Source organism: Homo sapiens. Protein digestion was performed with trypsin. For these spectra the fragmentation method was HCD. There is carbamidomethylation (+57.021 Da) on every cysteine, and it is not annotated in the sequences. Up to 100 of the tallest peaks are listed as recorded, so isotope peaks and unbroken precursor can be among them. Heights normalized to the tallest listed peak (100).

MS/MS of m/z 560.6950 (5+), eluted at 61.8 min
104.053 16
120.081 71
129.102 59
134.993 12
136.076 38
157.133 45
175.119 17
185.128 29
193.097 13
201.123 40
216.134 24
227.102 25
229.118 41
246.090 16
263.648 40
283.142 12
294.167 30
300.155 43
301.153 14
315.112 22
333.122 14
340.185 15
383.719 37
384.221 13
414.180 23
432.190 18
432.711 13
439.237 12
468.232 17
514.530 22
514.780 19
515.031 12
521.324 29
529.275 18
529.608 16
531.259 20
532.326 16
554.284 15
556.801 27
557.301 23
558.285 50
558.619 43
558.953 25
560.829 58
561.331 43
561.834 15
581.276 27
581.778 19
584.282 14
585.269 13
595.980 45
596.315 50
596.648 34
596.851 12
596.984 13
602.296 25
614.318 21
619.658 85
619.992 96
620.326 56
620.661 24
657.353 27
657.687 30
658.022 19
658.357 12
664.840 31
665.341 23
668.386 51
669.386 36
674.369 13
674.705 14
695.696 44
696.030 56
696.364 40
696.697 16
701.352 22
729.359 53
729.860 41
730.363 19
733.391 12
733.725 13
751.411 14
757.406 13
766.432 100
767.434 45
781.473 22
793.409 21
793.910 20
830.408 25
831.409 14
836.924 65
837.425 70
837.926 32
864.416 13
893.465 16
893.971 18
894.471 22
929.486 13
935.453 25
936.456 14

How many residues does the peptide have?
25 amino acid residues.

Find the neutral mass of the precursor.
With 1.00728 as the proton mass, (m/z − 1.00728) × 5 = 2798.439 Da.

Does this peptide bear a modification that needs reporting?
The answer is no.

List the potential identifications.
MNSVVALDLAISKETDAFQPHKQTR
Confidence in the match: 0.99

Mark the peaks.
175.119 -> y1 +R; 532.326 -> y4 +KQT; 766.432 -> y6 +PH; 383.719 -> y6(2+); 556.801 -> y9(2+) +AFQ; 614.318 -> y10(2+) +D; 664.840 -> y11(2+) +T; 729.359 -> y12(2+) +E; 793.409 -> y13(2+) +K; 529.275 -> y13(3+); 836.924 -> y14(2+) +S; 558.285 -> y14(3+); 893.465 -> y15(2+) +I; 595.980 -> y15(3+); 619.658 -> y16(3+) +A; 657.353 -> y17(3+) +L; 695.696 -> y18(3+) +D; 733.391 -> y19(3+) +L; 246.090 -> b2 +MN; 333.122 -> b3 +S; 432.190 -> b4 +V; 531.259 -> b5 +V; 602.296 -> b6 +A; 830.408 -> b8 +LD; 439.237 -> y7-17(2+); 315.112 -> b3-18; 414.180 -> b4-18; 584.282 -> b6-18; 585.269 -> b6-17; 157.133 -> int AL-28; 185.128 -> int AL; 201.123 -> int IS; 216.134 -> int SK; 229.118 -> int LD; 283.142 -> int NSV-18; 300.155 -> int ALD; 301.153 -> int NSV; 104.053 -> M immonium; 120.081 -> F immonium; 384.221 -> y6(2+)+i; 529.608 -> y13(3+)+i; 557.301 -> y9(2+)+i; 558.619 -> y14(3+)+i; 558.953 -> y14(3+)+2i; 596.315 -> y15(3+)+i; 596.648 -> y15(3+)+2i; 596.984 -> y15(3+)+3i; 619.992 -> y16(3+)+i; 620.326 -> y16(3+)+2i; 620.661 -> y16(3+)+3i; 657.687 -> y17(3+)+i; 658.022 -> y17(3+)+2i; 658.357 -> y17(3+)+3i; 665.341 -> y11(2+)+i; 696.030 -> y18(3+)+i; 696.364 -> y18(3+)+2i; 696.697 -> y18(3+)+3i; 729.860 -> y12(2+)+i; 730.363 -> y12(2+)+2i; 733.725 -> y19(3+)+i; 767.434 -> y6+i; 793.910 -> y13(2+)+i; 831.409 -> b8+i; 837.425 -> y14(2+)+i; 837.926 -> y14(2+)+2i; 893.971 -> y15(2+)+i; 894.471 -> y15(2+)+2i

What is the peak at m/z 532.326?
m/z 532.326 is labelled y4, which refers to the last 4 residues (KQTR), charge 1+.

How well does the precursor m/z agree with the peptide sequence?
Error in ppm: 0.0 (calculated m/z 560.6950).

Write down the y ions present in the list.
y1, y4, y6, y9, y10, y11, y12, y13, y14, y15, y16, y17, y18 and y19.